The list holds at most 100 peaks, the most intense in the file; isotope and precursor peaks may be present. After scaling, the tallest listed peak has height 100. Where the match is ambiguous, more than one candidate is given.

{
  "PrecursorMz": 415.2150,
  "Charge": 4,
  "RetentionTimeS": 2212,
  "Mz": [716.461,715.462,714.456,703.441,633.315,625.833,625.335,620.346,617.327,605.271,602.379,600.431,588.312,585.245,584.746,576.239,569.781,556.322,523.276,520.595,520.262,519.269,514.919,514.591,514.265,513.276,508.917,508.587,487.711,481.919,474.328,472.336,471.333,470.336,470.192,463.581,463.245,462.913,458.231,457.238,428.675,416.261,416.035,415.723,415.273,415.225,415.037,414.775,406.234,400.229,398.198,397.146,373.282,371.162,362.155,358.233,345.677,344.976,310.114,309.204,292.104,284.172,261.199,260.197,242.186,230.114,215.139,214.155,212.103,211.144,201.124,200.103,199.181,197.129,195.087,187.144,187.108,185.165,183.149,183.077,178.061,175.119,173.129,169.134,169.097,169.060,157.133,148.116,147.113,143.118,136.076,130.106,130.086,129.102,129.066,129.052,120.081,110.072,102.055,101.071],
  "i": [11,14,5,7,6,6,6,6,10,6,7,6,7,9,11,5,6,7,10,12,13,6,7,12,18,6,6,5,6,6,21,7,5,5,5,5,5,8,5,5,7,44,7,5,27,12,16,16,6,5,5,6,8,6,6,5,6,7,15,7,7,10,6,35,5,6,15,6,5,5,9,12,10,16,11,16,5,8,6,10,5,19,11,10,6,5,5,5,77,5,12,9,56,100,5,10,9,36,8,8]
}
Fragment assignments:
101.071 imm Q
102.055 imm E
110.072 imm H
129.102 y1-H2O
130.086 y1-NH3
130.106 y1-H2O 13C
147.113 y1
148.116 y1 13C
187.108 a2
187.144 y3²⁺
242.186 y2-H2O
260.197 y2
261.199 y2 13C
310.114 int(DGH)
373.282 y3
397.146 int(DGHS)
462.913 y12³⁺
463.245 y12³⁺ 13C
463.581 y12³⁺ 13C2
474.328 y4
481.919 y13³⁺
520.262 y14³⁺
520.595 y14³⁺ 13C
625.335 y11²⁺
625.833 y11²⁺ 13C
703.441 y6
Suggested sequence: VDGHSSKEDTQTLLK, 0.99
Mods: none
Precursor mass error: -0.6 ppm
Bonds covered: 9 of 14
From protein: Eukaryotic translation elongation factor 1 epsilon-1 (Eef1e1, Q9D1M4)
Protein positions: 82-96
Observed mass: 1656.831 Da
Order taken from the database: S5-D9, T10-Q11

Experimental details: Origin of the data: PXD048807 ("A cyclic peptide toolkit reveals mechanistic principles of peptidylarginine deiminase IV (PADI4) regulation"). Species of origin: Mus musculus. Digest: trypsin. The instrument was Q Exactive, and the fragmentation method was HCD.